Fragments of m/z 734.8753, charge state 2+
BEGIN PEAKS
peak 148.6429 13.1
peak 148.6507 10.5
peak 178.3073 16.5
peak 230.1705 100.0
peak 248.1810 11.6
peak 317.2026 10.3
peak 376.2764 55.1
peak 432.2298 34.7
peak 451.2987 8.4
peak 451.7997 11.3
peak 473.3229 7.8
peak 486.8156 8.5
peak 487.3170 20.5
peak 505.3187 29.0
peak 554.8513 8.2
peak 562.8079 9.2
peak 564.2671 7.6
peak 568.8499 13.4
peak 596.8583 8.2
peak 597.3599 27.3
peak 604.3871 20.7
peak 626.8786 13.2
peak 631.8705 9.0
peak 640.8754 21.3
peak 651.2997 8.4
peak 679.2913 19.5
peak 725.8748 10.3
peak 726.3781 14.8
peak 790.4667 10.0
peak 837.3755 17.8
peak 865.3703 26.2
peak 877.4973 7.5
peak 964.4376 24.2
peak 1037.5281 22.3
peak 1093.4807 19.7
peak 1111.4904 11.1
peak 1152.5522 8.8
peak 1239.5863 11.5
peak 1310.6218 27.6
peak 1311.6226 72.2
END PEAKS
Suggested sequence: [TMT6plex]-SDC[Carbamidomethyl]SWVEK[TMT6plex], probability 90%
Modified residues: a TMT 6/10/11-plex tag on the N-terminus, carbamidomethylation on C3 and a TMT 6/10/11-plex tag on K8
Elemental formula: C58[13C]8H103N13[15N]2O20S
Calculated mass: 1467.7434 Da
Mass error: -5.0 ppm
Order not shown by the fragments: none
Assignments: intact tag (230.1705), b1 (317.2026), y1 (376.2764), b2 (432.2298), y2 (505.3187), a3 (564.2671), y3 (604.3871), a4 (651.2997), b4 (679.2913), precursor-H2O 2+ (725.8748), precursor-H2O 2+ isotope (726.3781), y4 (790.4667), a5 (837.3755), b5 (865.3703), y5 (877.4973), b6 (964.4376), y6 (1037.5281), b7 (1093.4807), y7 (1152.5522)

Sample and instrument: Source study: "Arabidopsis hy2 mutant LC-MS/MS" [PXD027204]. The sample under study is from Arabidopsis thaliana. The sample: strain: Col-4; material: seedlings; genotype: wild type; medium: half-strength Murashige and Skoog, 1% sucrose, agar; fraction: 5. The sample was digested using trypsin. Mass spectrometer: Orbitrap Fusion Lumos. Fragmentation method: HCD.